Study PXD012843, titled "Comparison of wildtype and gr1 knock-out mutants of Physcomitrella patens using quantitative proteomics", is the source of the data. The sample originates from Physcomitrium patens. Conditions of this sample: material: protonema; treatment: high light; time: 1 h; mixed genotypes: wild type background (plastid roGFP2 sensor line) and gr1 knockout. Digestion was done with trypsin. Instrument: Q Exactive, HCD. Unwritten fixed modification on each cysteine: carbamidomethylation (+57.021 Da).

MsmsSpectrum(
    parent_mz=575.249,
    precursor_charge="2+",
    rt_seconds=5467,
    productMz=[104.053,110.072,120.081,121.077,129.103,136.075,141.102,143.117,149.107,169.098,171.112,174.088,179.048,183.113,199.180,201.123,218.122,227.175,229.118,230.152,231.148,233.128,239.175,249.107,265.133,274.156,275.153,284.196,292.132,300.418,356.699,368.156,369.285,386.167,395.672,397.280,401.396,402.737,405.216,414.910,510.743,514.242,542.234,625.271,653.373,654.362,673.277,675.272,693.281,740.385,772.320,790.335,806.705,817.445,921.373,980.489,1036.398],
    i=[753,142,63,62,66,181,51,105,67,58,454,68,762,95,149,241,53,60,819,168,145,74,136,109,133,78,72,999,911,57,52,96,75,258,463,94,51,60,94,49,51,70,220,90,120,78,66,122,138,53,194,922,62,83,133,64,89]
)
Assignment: IDMPGSYHTE
Probability correct: 99%
PTMs: none
Intensity explained: 44%
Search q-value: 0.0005
Observed mass: 1148.483 Da
Termini: one end was not made by the enzyme
Order taken from the database: G5-Y7, T9-E10
Interpreted peaks: 104.053 -> imm. M, 110.072 -> imm. H, 136.075 -> imm. Y, 201.123 -> a2, 229.118 -> b2, 249.107 -> y2, 368.156 -> y3-H2O, 386.167 -> y3, 395.672 -> y7(2+), 542.234 -> PGSYH internal, 675.272 -> y6-H2O, 693.281 -> y6, 772.320 -> y7-H2O, 790.335 -> y7, 921.373 -> y8, 1036.398 -> y9